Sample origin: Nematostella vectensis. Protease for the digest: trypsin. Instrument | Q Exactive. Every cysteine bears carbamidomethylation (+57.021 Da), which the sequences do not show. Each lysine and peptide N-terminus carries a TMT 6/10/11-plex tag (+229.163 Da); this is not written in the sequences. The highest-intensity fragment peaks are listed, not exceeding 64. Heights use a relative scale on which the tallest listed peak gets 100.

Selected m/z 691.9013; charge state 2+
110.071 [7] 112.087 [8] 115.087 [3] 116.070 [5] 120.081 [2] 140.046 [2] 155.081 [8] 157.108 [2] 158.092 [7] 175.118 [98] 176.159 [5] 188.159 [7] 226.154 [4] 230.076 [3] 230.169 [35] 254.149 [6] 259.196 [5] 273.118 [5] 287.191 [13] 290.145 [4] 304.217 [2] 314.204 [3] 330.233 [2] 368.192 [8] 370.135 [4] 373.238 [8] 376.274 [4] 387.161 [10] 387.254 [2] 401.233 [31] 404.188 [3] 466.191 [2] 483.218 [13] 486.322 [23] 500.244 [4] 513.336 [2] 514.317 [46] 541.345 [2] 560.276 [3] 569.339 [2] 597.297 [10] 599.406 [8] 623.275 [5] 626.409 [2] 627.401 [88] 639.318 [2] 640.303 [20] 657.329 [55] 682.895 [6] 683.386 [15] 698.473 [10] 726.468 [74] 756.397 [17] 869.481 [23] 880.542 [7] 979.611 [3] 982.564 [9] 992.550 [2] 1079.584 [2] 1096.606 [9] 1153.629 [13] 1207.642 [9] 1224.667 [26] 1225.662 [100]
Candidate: GNILVPGVNDR [0.99]
PTMs: only the fixed ones
Molecular formula: C57[13C]4H104N17[15N]O18
Calculated monoisotopic mass: 1381.7881 Da
Precursor mass error: -0.0 ppm
Matched intensity: 75%
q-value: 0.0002
From protein: Peptidase M20 dimerisation domain-containing protein (NEMVEDRAFT_v1g183701, A7RZC0)
Organism: Nematostella vectensis
Marked peaks: immonium R-17 112.09 | internal PG 155.08 | y1-18 157.11 | y1-17 158.09 | y1 175.12 | internal ND 230.08 | intact tag 230.17 | internal VPG 254.15 | a1 259.20 | y2-17 273.12 | b1 287.19 | y2 290.15 | internal PGVN 368.19 | a2 373.24 | y3-17 387.16 | b2 401.23 | y3 404.19 | internal PGVND 483.22 | a3 486.32 | b3 514.32 | y5 560.28 | a4 599.41 | b4 627.40 | y6-18 639.32 | y6-17 640.30 | y6 657.33 | p-18^2 682.90 | p-17^2 683.39 | a5 698.47 | b5 726.47 | y7 756.40 | y8 869.48 | b7 880.54 | b8 979.61 | y9 982.56 | y10-17 1079.58 | y10 1096.61